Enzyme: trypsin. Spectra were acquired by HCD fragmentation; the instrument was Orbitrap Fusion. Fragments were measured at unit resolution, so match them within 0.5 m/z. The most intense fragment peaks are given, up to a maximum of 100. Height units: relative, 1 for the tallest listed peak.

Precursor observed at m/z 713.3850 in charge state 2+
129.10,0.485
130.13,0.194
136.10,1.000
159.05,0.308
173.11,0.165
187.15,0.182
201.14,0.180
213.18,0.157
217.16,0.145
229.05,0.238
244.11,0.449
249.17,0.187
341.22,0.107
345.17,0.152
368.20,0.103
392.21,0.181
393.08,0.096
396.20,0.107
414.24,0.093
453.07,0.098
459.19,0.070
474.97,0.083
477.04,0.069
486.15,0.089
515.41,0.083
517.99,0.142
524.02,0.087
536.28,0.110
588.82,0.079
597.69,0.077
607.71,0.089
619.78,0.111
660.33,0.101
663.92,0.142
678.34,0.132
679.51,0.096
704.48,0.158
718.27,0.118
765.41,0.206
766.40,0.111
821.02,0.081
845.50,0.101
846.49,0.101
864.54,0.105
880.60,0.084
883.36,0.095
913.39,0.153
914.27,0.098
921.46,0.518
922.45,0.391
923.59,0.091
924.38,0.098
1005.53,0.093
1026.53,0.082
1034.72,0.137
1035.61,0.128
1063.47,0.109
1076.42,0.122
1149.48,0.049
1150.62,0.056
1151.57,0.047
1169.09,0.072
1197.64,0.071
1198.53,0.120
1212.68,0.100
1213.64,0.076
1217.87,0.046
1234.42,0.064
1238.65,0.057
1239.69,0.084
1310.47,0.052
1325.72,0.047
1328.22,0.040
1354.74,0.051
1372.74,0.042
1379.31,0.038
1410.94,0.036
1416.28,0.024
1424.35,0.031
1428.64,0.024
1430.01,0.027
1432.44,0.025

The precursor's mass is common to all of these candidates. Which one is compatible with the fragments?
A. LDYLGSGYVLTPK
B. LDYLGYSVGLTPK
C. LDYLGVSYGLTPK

Answer: C
b and y ions that find a matching peak: 9 for A, 10 for B and 12 for C.

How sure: 99%
Ion assignments: y1-H2O = 129.10; imm. Y = 136.10; a2 = 201.14; b2 = 229.05; y2 = 244.11; y3 = 345.17; b3 = 392.21; y5 = 515.41; y10^2+ = 517.99; y6-H2O = 660.33; y6 = 678.34; prec-H2O^2+ = 704.48; y7 = 765.41; y7 iso1 = 766.40; y8 = 864.54; y9 = 921.46; y9 iso1 = 922.45; b10-H2O = 1063.47; y11 = 1197.64